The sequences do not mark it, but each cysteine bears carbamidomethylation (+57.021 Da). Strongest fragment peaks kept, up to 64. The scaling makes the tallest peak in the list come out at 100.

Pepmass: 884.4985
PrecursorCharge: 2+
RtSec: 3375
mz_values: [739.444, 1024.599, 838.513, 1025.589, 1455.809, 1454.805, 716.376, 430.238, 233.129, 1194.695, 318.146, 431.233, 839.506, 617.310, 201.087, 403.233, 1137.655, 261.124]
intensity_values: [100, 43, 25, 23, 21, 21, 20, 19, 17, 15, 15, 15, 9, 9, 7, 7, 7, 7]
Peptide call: EALPYGLWVPVLPGTR
Conf.: very likely
Modifications: none | Molecular formula: C85H130N20O21 | Error: +5.9 ppm | Explained intensity: 84% | Bonds covered: 7 of 15 | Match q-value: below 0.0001 | Protein match: FAD linked oxidase-like protein (RAM_01165, A0A9R0U5P7)
Fragment annotation:
201.087 → b2
233.129 → internal PY-CO
261.124 → internal PY
318.146 → internal PYG
430.238 → y4
617.310 → internal PYGLW
716.376 → internal PYGLWV
739.444 → y7
838.513 → y8
1024.599 → y9
1194.695 → y11
1454.805 → y13
1455.809 → y13 isotope

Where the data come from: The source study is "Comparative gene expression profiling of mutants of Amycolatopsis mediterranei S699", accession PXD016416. Organism of origin: Amycolatopsis mediterranei S699. Proteome profiling compares wild type Amycolatopsis mediterranei S699 with the mutant DCO#34, which produces 24-desmethylrifamycin B, at 42 h and 96 h of growth to study how rifamycin and its analog are made. A strain that does not produce the analog serves as negative control. Sample details: material: cells. The digestion used trypsin. Analysis was carried out on Q Exactive.